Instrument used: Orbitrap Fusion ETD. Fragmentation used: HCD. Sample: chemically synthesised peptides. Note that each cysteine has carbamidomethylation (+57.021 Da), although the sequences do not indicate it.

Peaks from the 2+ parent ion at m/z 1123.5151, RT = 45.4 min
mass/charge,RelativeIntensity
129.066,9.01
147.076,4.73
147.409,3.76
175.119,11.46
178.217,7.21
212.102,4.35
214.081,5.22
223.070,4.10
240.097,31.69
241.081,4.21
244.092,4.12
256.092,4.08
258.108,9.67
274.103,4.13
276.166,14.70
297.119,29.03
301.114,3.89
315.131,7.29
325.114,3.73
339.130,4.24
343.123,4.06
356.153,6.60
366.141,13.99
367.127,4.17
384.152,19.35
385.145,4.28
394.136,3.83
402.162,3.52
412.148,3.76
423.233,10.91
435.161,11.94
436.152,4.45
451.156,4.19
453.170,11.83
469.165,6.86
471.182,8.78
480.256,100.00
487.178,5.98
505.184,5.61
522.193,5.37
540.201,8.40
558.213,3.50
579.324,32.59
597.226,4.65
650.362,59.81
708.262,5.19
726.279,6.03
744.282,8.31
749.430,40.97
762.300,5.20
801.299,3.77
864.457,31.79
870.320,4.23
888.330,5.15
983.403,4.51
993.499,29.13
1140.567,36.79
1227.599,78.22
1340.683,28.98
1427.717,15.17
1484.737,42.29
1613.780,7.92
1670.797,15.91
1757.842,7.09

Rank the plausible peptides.
EQGSSSGEGSLSFEDVAVGFTR - confident, 99%

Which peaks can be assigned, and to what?
175.12: y1+
276.17: y2+
423.23: y3+
480.26: y4+
579.32: y5+
650.36: y6+
749.43: y7+
864.46: y8+
993.50: y9+
1140.57: y10+
1227.60: y11+
1340.68: y12+
1427.72: y13+
1484.74: y14+
1613.78: y15+
1670.80: y16+
1757.84: y17+
258.11: b2+
315.13: b3+
402.16: b4+
240.10: b2-H2O+
241.08: b2-NH3+
297.12: b3-H2O+
384.15: b4-H2O+
471.18: b5-H2O+
558.21: b6-H2O+
744.28: b8-H2O+
801.30: b9-H2O+
888.33: b10-H2O+
244.09: int(GEG)
256.09: int(SGE-H2O)
274.10: int(SGE)

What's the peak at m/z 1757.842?
The peak at m/z 1757.842 belongs to y17+, i.e. the last 17 residues (SGEGSLSFEDVAVGFTR), charge 1+.